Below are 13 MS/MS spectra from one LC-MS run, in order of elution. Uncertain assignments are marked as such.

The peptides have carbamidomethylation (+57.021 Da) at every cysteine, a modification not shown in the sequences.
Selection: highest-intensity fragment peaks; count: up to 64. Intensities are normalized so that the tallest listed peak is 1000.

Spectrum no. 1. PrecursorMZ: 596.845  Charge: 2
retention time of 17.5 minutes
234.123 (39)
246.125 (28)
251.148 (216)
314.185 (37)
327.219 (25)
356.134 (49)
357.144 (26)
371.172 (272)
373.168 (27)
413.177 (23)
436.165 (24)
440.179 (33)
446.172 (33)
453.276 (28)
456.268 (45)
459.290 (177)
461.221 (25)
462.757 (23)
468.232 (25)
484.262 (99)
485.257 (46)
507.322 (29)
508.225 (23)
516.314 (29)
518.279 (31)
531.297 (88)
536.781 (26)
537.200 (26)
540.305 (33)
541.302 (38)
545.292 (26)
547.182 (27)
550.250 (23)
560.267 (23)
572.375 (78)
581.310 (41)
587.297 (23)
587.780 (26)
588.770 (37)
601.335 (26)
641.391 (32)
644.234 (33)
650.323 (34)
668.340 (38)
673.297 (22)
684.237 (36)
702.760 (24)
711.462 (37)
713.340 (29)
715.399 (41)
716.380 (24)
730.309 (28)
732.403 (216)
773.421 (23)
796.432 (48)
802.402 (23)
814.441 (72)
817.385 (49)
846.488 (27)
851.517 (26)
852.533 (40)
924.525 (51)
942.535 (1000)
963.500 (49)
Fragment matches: y4 at 459.290; y5 +L at 572.375; y6 +C at 732.403; y8 +PI at 942.535; y9²⁺ +H at 540.305; b2 +IH at 251.148; y8-H2O at 924.525; y9-H2O²⁺ at 531.297; b6-H2O at 716.380; int(PIC) at 371.172; int(PICLP) at 581.310; int(PICLPS) at 668.340
Match: IHPICLPSKK
Probability correct: 99%

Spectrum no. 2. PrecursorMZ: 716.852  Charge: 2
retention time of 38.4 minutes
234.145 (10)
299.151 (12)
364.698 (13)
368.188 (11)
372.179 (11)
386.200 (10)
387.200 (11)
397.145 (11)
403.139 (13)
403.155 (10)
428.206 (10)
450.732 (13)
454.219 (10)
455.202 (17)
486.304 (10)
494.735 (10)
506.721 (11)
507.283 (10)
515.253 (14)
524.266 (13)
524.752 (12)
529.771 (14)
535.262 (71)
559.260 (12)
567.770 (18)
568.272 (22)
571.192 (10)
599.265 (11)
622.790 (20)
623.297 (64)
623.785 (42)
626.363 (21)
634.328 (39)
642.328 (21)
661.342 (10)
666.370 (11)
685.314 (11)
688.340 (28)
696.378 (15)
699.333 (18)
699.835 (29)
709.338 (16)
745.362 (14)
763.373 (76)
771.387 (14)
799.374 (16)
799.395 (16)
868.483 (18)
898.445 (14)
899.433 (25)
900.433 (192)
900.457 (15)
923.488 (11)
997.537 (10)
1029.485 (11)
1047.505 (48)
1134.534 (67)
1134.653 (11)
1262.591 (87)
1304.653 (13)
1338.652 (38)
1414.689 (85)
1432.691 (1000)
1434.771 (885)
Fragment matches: y4 at 535.262; y5 +V at 634.328; y6 +E at 763.373; y7 +H at 900.433; y8 +F at 1047.505; y9 +S at 1134.534; y9²⁺ at 567.770; y10 +Q at 1262.591; y11²⁺ +L at 688.340; b4 at 386.200; b7 +FHE at 799.374; b8 +V at 898.445; y6-H2O at 745.362; y8-H2O at 1029.485; y9-NH3²⁺ at 559.260; y10-H2O²⁺ at 622.790; b4-H2O at 368.188; b5-H2O at 515.253; parent at 1432.691; y9²⁺ 13C at 568.272
Match: GLQSFHEVSCLR
Probability correct: 99%

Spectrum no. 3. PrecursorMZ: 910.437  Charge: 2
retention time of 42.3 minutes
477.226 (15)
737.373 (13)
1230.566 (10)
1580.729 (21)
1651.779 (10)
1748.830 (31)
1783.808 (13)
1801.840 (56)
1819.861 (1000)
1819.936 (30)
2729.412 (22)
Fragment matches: y4 at 477.226; y6 +FI at 737.373; y14 at 1580.729; y15 +A at 1651.779; y16 +P at 1748.830; b12 at 1230.566; parent at 1819.861
Match: APAGGLKEDEDFIESNK
Probability correct: 90%

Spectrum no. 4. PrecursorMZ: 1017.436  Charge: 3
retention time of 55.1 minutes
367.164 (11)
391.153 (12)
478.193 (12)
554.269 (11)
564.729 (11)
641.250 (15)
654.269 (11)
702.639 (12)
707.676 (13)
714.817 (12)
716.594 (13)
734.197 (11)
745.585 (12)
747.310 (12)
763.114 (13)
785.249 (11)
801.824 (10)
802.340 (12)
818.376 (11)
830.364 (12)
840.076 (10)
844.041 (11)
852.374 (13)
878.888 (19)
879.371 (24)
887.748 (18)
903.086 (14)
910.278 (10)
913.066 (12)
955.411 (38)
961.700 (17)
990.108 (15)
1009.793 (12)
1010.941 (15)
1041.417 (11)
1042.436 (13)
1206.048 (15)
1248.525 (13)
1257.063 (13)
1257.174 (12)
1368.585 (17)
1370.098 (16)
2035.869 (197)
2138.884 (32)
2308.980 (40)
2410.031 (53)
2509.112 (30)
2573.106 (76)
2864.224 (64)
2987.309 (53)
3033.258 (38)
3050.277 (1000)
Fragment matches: y8 at 1041.417; y10²⁺ +HE at 654.269; y14²⁺ at 878.888; y18 at 2308.980; y19 +T at 2410.031; y20 +Y at 2573.106; y21²⁺ +Y at 1368.585; y22 +Q at 2864.224; y22³⁺ at 955.411; b4 at 478.193; b5 +Y at 641.250; b17 at 2138.884; b20²⁺ +CIT at 1257.063; y13-NH3²⁺ at 801.824; y20-CH4SO at 2509.112; b20-NH3²⁺ at 1248.525; parent at 3050.277
Match: ADQYYTYEFLHQPSHEECITM(ox)SER
Probability correct: 90%

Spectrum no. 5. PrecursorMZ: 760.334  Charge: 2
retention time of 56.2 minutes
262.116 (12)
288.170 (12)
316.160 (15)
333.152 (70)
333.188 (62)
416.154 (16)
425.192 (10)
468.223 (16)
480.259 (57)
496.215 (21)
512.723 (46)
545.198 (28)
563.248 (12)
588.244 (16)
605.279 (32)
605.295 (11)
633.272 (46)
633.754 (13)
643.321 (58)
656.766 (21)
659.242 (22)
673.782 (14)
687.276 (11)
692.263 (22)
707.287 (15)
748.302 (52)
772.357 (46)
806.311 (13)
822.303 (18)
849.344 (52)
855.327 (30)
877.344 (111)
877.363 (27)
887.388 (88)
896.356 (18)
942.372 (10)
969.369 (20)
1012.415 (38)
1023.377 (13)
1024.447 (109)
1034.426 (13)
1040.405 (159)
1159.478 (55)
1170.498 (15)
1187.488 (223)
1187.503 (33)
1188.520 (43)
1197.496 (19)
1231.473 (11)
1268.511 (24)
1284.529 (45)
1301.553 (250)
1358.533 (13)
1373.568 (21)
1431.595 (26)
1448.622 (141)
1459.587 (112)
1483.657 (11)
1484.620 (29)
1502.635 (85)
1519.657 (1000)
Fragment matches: y2 +WK at 333.188; y3 +F at 480.259; y4 +Y at 643.321; y5 +E at 772.357; y6 +D at 887.388; y7 +H at 1024.447; y7²⁺ at 512.723; y8 +Y at 1187.503; y9 +N at 1301.553; y10 +F at 1448.622; b3 +AFN at 333.152; b4 +Y at 496.215; b5 +H at 633.272; b6 +D at 748.302; b7 +E at 877.344; b8 +Y at 1040.405; b9 +F at 1187.488; b10 +W at 1373.568; b10²⁺ at 687.276; y2-NH3 at 316.160; y8-NH3 at 1170.498; y9-NH3 at 1284.529; y10-NH3 at 1431.595; b8-NH3 at 1023.377; a4 at 468.223; a5 at 605.279; a7 at 849.344; a8 at 1012.415; a9 at 1159.478; parent at 1519.657; int(FN) at 262.116; int(YHD) at 416.154; int(YHDE) at 545.198
Match: AFNYHDEYFWK
Probability correct: 99%

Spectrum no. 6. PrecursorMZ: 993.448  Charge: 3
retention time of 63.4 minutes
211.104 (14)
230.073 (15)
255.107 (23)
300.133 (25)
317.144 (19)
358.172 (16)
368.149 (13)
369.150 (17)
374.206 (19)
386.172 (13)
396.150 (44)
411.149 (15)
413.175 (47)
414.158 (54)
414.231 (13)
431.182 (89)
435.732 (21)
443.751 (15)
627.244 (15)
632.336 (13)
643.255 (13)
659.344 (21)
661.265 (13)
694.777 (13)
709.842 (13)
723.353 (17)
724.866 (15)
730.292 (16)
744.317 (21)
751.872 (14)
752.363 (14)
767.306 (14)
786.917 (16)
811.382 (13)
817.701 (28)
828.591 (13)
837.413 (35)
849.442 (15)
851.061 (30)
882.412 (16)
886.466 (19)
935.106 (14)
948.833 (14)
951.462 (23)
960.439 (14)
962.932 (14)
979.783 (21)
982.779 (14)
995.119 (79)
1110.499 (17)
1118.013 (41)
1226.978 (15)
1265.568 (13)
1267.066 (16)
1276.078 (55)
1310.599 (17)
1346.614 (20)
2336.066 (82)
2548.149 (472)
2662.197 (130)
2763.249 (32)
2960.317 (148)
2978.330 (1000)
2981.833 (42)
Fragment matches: y6 at 659.344; y8 +NL at 886.466; y16²⁺ at 837.413; y18²⁺ +VE at 951.462; y21²⁺ +DAM(ox) at 1118.013; y22 +T at 2336.066; y24 +PD at 2548.149; y25 +N at 2662.197; y26 +T at 2763.249; b4 at 317.144; b5 +N at 431.182; b8 +PDT at 744.317; y24-H2O²⁺ at 1265.568; b5-H2O at 413.175; b5-NH3 at 414.158; parent at 2978.330
Match: TGGTNPDTDAM(ox)VETAGWGSLDNLGSRPDK
Probability correct: 90%

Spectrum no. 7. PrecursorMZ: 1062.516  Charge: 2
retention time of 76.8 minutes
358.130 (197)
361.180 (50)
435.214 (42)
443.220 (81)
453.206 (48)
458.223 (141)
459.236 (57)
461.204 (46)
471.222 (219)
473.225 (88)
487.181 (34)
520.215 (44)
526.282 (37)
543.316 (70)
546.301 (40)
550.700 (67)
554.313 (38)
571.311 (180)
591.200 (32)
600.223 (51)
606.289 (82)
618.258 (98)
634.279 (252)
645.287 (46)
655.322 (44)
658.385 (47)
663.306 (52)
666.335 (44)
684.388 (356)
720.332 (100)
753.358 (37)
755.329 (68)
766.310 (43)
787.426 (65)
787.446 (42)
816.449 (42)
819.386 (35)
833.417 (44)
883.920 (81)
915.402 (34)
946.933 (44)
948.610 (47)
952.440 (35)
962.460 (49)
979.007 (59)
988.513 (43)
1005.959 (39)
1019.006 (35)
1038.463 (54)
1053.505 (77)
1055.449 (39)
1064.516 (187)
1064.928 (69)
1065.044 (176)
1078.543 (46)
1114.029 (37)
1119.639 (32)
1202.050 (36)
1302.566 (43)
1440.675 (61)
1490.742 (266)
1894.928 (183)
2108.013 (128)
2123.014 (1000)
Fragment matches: y3 +EGR at 361.180; y6 +LAI at 658.385; y7 +E at 787.426; y9 +QY at 1078.543; y13 at 1490.742; y16 +QLY at 1894.928; b3 +DNQ at 358.130; b4 +L at 471.222; b5 +Y at 634.279; b4-H2O at 453.206; a4 at 443.220; parent-H2O²⁺ at 1053.505
Match: DNQLYPDTVQYELAIEGR
Probability correct: 90%

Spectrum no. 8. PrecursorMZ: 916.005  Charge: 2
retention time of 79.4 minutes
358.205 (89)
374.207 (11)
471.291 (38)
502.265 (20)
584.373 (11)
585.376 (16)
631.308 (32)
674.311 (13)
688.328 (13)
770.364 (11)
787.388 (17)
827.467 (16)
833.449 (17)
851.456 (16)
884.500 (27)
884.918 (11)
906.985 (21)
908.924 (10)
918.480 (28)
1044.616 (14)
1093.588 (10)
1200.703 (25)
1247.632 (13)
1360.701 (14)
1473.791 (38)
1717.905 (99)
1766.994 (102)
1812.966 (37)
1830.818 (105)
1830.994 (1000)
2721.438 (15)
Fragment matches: y3 +PNK at 358.205; y4 +L at 471.291; y5 +L at 584.373; y9 at 1044.616; y11 +GV at 1200.703; y15 at 1717.905; b3 +LPY at 374.207; b4 +Q at 502.265; b5 +E at 631.308; b6 +G at 688.328; b7 +V at 787.388; b11 at 1247.632; b12 +L at 1360.701; b13 +L at 1473.791; b7-NH3 at 770.364; parent-H2O²⁺ at 906.985; parent at 1830.994; int(PYQEGV) at 674.311
Match: LPYQEGVSM(ox)LILLPNK
Probability correct: 99%

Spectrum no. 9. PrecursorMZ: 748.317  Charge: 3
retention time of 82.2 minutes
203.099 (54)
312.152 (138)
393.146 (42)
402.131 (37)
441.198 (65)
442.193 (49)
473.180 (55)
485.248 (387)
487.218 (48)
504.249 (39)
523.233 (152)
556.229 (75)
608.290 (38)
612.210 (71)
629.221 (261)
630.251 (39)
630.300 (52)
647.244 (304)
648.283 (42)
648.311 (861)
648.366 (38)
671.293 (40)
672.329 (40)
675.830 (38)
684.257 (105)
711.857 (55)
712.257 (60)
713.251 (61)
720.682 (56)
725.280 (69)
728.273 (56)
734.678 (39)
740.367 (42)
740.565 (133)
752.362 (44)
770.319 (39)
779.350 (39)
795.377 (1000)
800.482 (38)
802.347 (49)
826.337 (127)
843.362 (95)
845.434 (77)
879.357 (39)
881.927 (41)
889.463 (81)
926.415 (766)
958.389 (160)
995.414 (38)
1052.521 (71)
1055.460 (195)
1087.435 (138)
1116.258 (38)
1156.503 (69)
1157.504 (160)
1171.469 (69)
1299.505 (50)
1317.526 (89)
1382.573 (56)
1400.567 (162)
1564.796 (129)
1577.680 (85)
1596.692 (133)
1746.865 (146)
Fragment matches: y3 +YFR at 485.248; y4 +Y at 648.311; y5 +F at 795.377; y6 +M at 926.415; y7 +E at 1055.460; y8 +T at 1156.503; y10 +DE at 1400.567; y12 +PV at 1596.692; b5 at 487.218; b6 +C at 647.244; b8 +PV at 843.362; b9 +D at 958.389; b10 +E at 1087.435; b12 +TE at 1317.526; y4-H2O at 630.300; y10-H2O at 1382.573; b6-H2O at 629.221; b8-NH3 at 826.337; b11-NH3 at 1171.469; b12-H2O at 1299.505; int(PVD) at 312.152; int(PVDE) at 441.198
Match: LNDGSCPVDETEMFYYFR
Probability correct: 99%

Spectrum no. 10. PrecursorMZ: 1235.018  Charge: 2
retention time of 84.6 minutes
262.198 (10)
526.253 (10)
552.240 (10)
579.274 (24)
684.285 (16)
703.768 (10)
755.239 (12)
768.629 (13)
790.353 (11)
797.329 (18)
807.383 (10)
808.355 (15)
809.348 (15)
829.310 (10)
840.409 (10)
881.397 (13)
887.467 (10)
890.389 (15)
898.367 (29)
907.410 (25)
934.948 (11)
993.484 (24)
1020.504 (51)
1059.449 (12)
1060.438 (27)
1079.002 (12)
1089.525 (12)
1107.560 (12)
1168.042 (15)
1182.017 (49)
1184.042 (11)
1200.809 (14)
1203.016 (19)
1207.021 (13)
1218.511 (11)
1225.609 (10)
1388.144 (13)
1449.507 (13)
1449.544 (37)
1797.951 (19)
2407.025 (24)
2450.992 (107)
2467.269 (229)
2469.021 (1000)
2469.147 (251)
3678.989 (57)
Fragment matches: y4 at 552.240; y6 +NM at 797.329; y7 +T at 898.367; y12 at 1449.544; y18²⁺ at 1059.449; b5 at 579.274; b7 +ND at 808.355; b8 +V at 907.410; b9 +L at 1020.504; b8-NH3 at 890.389; b10-H2O at 1089.525; parent-CH4SO²⁺ at 1203.016; parent at 2469.021
Match: TSYNLNDVLSEM(ox)GMTNMFDDR
Probability correct: 45%
Competing matches: TSYNLNDVLSEMGM(ox)TNMFDDR (confidence 45%)

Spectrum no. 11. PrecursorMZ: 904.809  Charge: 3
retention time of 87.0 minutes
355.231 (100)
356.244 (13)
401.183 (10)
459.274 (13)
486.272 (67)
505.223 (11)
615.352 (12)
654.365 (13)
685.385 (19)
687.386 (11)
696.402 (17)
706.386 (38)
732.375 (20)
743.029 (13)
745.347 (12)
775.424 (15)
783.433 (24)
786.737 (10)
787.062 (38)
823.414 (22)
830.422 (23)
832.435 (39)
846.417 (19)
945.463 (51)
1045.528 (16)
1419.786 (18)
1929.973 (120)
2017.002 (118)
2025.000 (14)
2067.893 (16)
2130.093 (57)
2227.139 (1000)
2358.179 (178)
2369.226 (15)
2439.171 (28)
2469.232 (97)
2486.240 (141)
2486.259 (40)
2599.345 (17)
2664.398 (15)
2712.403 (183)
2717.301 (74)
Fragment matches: y6 at 706.386; y17 at 1929.973; y18 +S at 2017.002; y19 +I at 2130.093; y20 +P at 2227.139; y21 +M at 2358.179; y21³⁺ at 786.737; y22 +Q at 2486.240; y23 +L at 2599.345; b3 +LLQ at 355.231; b4 +M at 486.272; b6 +PI at 696.402; b7 +S at 783.433; y22-NH3 at 2469.232; parent at 2712.403
Match: LLQMPISPNAYADITHLQPGTLYR
Probability correct: 90%

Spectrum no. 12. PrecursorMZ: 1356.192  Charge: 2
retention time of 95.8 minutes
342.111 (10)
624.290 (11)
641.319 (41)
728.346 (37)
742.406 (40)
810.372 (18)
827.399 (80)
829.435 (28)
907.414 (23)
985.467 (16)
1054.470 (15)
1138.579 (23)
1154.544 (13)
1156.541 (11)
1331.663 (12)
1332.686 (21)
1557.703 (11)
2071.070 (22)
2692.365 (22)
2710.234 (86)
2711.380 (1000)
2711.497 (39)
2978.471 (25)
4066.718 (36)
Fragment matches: y7 at 742.406; y8 +S at 829.435; y12 at 1331.663; y18 at 2071.070; b6 at 641.319; b7 +W at 827.399; b10 +PTL at 1138.579; b6-NH3 at 624.290; b7-NH3 at 810.372; b8-NH3 at 907.414; parent at 2711.380
Match: NAVENIWPTLEIPYEISPELAGQK
Probability correct: 90%

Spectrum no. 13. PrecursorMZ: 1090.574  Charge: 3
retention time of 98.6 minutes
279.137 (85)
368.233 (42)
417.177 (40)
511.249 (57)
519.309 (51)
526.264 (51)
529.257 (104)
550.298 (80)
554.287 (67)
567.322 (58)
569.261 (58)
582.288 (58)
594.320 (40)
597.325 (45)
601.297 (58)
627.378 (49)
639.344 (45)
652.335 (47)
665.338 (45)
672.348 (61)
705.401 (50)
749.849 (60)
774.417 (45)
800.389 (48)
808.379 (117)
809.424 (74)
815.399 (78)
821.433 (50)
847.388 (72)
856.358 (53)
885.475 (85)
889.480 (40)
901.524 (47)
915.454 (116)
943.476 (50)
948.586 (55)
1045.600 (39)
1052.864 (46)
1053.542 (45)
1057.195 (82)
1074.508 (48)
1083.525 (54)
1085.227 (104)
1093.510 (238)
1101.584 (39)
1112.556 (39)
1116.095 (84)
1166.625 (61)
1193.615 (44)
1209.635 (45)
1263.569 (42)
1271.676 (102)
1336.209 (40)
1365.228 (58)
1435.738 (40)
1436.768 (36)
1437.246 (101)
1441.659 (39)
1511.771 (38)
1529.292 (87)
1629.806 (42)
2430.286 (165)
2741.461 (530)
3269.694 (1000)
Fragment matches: y6 at 672.348; y7 +H at 809.424; y11 at 1209.635; y14 +TSN at 1511.771; y23²⁺ at 1271.676; y25 +AQ at 2741.461; y26²⁺ +E at 1435.738; b5 at 529.257; b21²⁺ at 1116.095; y10-NH3 at 1093.510; b5-H2O at 511.249; b6-H2O at 582.288; b15-H2O²⁺ at 821.433; parent at 3269.694
Match: ITNAEAQIVEILNHLVTSNVAMVHEDAPLK
Probability correct: 90%

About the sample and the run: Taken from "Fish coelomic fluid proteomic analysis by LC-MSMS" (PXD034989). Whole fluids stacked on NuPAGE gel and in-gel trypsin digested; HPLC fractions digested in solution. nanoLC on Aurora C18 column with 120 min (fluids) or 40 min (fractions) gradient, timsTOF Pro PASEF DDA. Digested with trypsin. Spectrometer: timsTOF Pro.